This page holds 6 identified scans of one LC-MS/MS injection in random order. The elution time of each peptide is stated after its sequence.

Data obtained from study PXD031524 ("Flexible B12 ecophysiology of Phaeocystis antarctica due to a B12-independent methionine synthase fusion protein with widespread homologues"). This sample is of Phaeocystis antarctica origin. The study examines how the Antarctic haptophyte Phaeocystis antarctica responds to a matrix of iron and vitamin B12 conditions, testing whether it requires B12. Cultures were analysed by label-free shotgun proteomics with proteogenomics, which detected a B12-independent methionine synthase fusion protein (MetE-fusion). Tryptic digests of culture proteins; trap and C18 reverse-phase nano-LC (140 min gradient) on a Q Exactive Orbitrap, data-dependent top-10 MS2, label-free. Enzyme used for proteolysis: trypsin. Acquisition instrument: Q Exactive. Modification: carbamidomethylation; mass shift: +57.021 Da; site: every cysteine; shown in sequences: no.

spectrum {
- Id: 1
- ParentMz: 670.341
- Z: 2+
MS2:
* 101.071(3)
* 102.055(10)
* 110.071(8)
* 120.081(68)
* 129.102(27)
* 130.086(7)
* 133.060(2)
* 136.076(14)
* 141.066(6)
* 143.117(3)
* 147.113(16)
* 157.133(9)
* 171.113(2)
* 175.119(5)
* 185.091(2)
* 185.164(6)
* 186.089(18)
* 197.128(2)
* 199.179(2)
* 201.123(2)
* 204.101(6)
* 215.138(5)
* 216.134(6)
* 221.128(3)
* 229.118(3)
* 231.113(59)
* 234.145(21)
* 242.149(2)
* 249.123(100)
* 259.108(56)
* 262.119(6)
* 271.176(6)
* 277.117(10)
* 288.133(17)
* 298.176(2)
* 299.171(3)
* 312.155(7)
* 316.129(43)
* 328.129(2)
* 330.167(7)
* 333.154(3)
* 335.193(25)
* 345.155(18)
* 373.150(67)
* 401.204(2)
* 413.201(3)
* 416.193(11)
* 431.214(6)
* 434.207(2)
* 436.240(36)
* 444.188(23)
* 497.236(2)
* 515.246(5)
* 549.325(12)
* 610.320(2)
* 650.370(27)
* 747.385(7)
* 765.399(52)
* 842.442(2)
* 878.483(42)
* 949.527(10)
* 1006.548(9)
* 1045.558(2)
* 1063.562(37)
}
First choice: EFGGALDTLTTSK - very strong, 99%
Matched peaks: 249.123 -> a(2)+, 120.081 -> Imm-F, 373.150 -> b(4)-H2O+, 259.108 -> b(2)-H2O+, 765.399 -> y(7)+, 316.129 -> b(3)-H2O+, 878.483 -> y(8)+, 1063.562 -> y(11)+, 436.240 -> y(4)+, 650.370 -> y(6)+, 129.102 -> y(1)-H2O+, 335.193 -> y(3)+, 444.188 -> b(5)-H2O+, 234.145 -> y(2)+, 186.089 -> internal GGA, 147.113 -> y(1)+, 549.325 -> y(5)+, 949.527 -> y(9)+, 277.117 -> b(2)+, 102.055 -> a(1)+, 1006.548 -> y(10)+, 747.385 -> y(7)-H2O+, 312.155 -> internal LDT-H2O, 130.086 -> y(1)-NH3+, 330.167 -> internal LDT, 262.119 -> internal FGG, 216.134 -> y(2)-H2O+, 431.214 -> internal DTLT, 215.138 -> internal TL, 299.171 -> internal GGAL, 229.118 -> internal LD, 333.154 -> internal FGGA, 197.128 -> internal TL-H2O, 401.204 -> internal ALDT, 242.149 -> internal GAL, 201.123 -> internal LD-CO, 1045.558 -> y(11)-H2O+
Recorded at 58.5 min

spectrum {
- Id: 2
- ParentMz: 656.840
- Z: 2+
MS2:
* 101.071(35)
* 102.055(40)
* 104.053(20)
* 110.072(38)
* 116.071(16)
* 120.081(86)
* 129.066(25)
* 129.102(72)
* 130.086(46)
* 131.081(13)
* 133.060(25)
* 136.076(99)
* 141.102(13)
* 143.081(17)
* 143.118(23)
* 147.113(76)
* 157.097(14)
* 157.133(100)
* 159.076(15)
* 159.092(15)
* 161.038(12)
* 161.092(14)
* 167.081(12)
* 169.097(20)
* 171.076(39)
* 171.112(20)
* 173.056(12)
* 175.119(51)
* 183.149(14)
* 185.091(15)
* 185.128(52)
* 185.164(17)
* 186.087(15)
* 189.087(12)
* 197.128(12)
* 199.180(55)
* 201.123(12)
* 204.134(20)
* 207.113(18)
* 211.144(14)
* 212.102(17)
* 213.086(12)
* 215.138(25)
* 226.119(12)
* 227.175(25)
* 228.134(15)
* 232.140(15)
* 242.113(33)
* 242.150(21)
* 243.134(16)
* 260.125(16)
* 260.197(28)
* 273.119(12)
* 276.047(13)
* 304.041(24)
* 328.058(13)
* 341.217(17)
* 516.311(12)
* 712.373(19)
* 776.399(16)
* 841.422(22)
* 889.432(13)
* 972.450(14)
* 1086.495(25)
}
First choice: LLNMEETLHGR - very strong, 99%
Matched peaks: 199.180 -> a(2)+, 175.119 -> y(1)+, 102.055 -> Imm-E, 110.072 -> Imm-H, 1086.495 -> y(9)+, 227.175 -> b(2)+, 841.422 -> y(7)+, 104.053 -> Imm-M, 712.373 -> y(6)+, 341.217 -> b(3)+, 232.140 -> y(2)+, 972.450 -> y(8)+
Recorded at 49.9 min

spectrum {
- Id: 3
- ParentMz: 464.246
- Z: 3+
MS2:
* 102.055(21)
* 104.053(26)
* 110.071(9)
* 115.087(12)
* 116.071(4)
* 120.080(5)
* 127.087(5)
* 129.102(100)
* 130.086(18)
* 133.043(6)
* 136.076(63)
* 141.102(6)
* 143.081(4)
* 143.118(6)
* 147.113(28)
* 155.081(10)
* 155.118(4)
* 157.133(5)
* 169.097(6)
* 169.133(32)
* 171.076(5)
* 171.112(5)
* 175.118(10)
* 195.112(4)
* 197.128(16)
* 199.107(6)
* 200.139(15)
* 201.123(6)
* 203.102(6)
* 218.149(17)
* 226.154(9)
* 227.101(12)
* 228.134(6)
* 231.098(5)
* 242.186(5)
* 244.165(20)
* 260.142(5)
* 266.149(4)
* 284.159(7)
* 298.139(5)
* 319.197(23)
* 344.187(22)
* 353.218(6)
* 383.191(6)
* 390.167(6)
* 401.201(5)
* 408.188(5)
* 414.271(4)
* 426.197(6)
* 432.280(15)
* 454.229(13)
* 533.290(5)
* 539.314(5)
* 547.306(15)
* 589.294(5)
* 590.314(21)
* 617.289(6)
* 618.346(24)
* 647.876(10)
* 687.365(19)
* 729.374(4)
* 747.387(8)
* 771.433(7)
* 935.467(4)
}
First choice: MKPVSTEADLTAK - very strong, 99%
Matched peaks: 129.102 -> y(1)-H2O+, 147.113 -> y(1)+, 104.053 -> Imm-M, 618.346 -> y(6)+, 319.197 -> y(3)+, 102.055 -> Imm-E, 130.086 -> y(1)-NH3+, 218.149 -> y(2)+, 432.280 -> y(4)+, 547.306 -> y(5)+, 200.139 -> y(2)-H2O+, 747.387 -> y(7)+, 284.159 -> internal PVS, 201.123 -> y(2)-NH3+, 260.142 -> b(2)+, 401.201 -> internal ADLT, 729.374 -> y(7)-H2O+, 935.467 -> y(9)+, 266.149 -> internal PVS-H2O, 414.271 -> y(4)-H2O+
Recorded at 28.6 min

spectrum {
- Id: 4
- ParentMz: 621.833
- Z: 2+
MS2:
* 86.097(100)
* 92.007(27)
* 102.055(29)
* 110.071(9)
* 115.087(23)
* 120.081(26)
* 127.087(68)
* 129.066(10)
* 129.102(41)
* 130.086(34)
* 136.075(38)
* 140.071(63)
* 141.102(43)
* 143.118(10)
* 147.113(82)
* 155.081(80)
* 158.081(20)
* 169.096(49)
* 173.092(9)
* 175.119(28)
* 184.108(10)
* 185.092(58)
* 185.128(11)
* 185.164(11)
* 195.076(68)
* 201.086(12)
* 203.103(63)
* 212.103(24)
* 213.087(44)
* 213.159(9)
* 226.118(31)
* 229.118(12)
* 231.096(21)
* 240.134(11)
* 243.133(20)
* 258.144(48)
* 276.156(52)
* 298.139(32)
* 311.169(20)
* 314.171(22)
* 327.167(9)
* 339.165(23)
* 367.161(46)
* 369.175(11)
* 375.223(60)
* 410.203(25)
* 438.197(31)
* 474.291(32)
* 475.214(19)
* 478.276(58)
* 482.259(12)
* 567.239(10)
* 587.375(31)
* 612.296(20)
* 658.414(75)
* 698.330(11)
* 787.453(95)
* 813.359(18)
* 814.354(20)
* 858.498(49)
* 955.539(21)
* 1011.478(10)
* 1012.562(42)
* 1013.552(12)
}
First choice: ETGPAEALVVEK - very strong, 99%
Matched peaks: 86.097 -> Imm-L/I, 787.453 -> y(7)+, 147.113 -> y(1)+, 155.081 -> internal GP, 658.414 -> y(6)+, 127.087 -> internal GP-CO, 203.103 -> a(2)+, 375.223 -> y(3)+, 478.276 -> y(9)++, 276.156 -> y(2)+, 858.498 -> y(8)+, 169.096 -> internal PA, 258.144 -> y(2)-H2O+, 367.161 -> b(4)-H2O+, 213.087 -> b(2)-H2O+, 141.102 -> internal PA-CO, 1012.562 -> y(10)+, 129.102 -> y(1)-H2O+, 130.086 -> y(1)-NH3+, 474.291 -> y(4)+, 298.139 -> internal PAE, 587.375 -> y(5)+, 438.197 -> b(5)-H2O+, 226.118 -> internal GPA, 102.055 -> a(1)+, 314.171 -> internal EAL, 231.096 -> b(2)+, 955.539 -> y(9)+, 201.086 -> internal AE, 229.118 -> internal VE, 482.259 -> internal PAEAL, 185.164 -> internal LV-CO, 369.175 -> internal PAEA, 185.128 -> internal AL, 567.239 -> b(6)-H2O+, 173.092 -> internal AE-CO, 213.159 -> internal LV, 327.167 -> internal TGPA
Recorded at 40.2 min

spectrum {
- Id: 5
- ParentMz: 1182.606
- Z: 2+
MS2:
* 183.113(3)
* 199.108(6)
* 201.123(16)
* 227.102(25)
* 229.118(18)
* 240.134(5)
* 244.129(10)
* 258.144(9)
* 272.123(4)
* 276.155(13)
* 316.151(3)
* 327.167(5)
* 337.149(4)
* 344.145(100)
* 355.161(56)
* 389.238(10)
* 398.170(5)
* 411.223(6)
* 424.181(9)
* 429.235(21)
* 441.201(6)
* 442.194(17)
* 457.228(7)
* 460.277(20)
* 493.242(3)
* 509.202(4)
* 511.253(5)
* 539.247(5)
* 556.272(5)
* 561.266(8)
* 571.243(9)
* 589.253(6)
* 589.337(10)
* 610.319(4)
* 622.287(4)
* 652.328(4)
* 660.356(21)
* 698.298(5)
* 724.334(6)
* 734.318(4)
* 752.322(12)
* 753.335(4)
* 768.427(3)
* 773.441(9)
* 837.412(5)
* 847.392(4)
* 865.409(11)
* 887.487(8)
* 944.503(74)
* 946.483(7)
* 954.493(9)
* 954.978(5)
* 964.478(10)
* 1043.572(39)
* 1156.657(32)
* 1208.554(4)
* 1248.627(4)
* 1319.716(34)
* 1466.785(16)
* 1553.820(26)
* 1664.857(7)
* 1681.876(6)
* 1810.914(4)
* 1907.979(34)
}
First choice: LDDIPEQSFYLVGNLAEAIEK - very strong, 99%
Matched peaks: 344.145 -> b(3)+, 944.503 -> y(9)+, 355.161 -> internal PEQ, 1043.572 -> y(10)+, 1319.716 -> y(12)+, 1907.979 -> y(17)+, 1156.657 -> y(11)+, 1553.820 -> y(14)+, 227.102 -> internal PE, 429.235 -> a(4)+, 660.356 -> y(6)+, 460.277 -> y(4)+, 229.118 -> b(2)+, 442.194 -> internal PEQS, 201.123 -> a(2)+, 1466.785 -> y(13)+, 276.155 -> y(2)+, 752.322 -> internal PEQSFY, 389.238 -> y(3)+, 258.144 -> y(2)-H2O+, 954.493 -> y(17)++, 773.441 -> y(7)+, 887.487 -> y(8)+, 1664.857 -> y(15)-NH3+, 457.228 -> b(4)+, 199.108 -> internal PE-CO, 1681.876 -> y(15)+, 441.201 -> internal DDIP, 511.253 -> internal SFYL, 398.170 -> internal SFY, 337.149 -> internal PEQ-H2O, 1810.914 -> y(16)+, 272.123 -> internal AEA, 1208.554 -> b(10)+, 316.151 -> a(3)+
Recorded at 112.2 min

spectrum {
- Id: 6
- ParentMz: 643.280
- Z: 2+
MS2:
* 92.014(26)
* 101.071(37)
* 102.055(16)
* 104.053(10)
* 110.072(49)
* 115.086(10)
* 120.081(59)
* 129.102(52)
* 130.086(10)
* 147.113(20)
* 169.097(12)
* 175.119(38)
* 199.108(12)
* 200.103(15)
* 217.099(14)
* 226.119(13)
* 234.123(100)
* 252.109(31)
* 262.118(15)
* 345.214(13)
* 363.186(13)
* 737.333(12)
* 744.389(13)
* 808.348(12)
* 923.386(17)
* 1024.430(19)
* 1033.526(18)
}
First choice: NFTDATASDTDK - very strong, 99%
Matched peaks: 234.123 -> a(2)+, 120.081 -> Imm-F, 129.102 -> y(1)-H2O+, 147.113 -> y(1)+, 1024.430 -> b(10)+, 923.386 -> b(9)+, 262.118 -> b(2)+, 363.186 -> y(3)+, 737.333 -> y(7)+, 808.348 -> b(8)+, 130.086 -> y(1)-NH3+
Recorded at 23.7 min